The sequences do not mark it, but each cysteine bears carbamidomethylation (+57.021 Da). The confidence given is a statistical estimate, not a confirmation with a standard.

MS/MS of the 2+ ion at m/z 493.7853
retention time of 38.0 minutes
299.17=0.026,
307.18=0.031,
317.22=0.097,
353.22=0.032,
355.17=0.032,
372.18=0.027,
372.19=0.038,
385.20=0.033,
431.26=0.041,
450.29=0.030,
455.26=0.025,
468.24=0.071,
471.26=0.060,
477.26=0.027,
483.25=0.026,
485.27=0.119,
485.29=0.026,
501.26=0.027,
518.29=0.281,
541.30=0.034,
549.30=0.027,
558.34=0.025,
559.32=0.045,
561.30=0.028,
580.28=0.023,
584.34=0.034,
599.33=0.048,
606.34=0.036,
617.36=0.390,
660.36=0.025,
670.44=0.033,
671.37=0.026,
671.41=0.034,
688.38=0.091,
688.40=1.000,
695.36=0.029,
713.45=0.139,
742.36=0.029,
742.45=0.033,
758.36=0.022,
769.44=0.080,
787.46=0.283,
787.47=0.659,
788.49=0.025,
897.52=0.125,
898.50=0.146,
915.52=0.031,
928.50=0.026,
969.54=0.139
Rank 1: AQVAVSNLGK (prob. 99%)
Molecular formula: C42H75N13O14 | Precursor mass error: +0.4 ppm | Share of listed intensity explained: 63% | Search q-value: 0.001 | Observed mass: 985.556 Da | Order taken from the database: L8-K10
Fragment assignments:
299.17=0.026 b3,
307.18=0.031 ?,
317.22=0.097 y3,
353.22=0.032 ?,
355.17=0.032 ?,
372.18=0.027 ?,
372.19=0.038 ?,
385.20=0.033 ?,
431.26=0.041 y4,
450.29=0.030 ?,
455.26=0.025 ?,
468.24=0.071 ?,
471.26=0.060 ?,
477.26=0.027 ?,
483.25=0.026 ?,
485.27=0.119 p-NH3++,
485.29=0.026 ?,
501.26=0.027 y5-NH3,
518.29=0.281 y5,
541.30=0.034 ?,
549.30=0.027 ?,
558.34=0.025 ?,
559.32=0.045 ?,
561.30=0.028 ?,
580.28=0.023 ?,
584.34=0.034 ?,
599.33=0.048 ?,
606.34=0.036 ?,
617.36=0.390 y6,
660.36=0.025 ?,
670.44=0.033 ?,
671.37=0.026 y7-NH3,
671.41=0.034 ?,
688.38=0.091 ?,
688.40=1.000 y7,
695.36=0.029 ?,
713.45=0.139 ?,
742.36=0.029 ?,
742.45=0.033 ?,
758.36=0.022 ?,
769.44=0.080 ?,
787.46=0.283 ?,
787.47=0.659 y8,
788.49=0.025 ?,
897.52=0.125 y9-H2O,
898.50=0.146 y9-NH3,
915.52=0.031 y9,
928.50=0.026 ?,
969.54=0.139 ?

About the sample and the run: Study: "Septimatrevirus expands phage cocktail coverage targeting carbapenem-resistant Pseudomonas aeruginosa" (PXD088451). The peptides result from digestion with trypsin. The data come from timsTOF HT.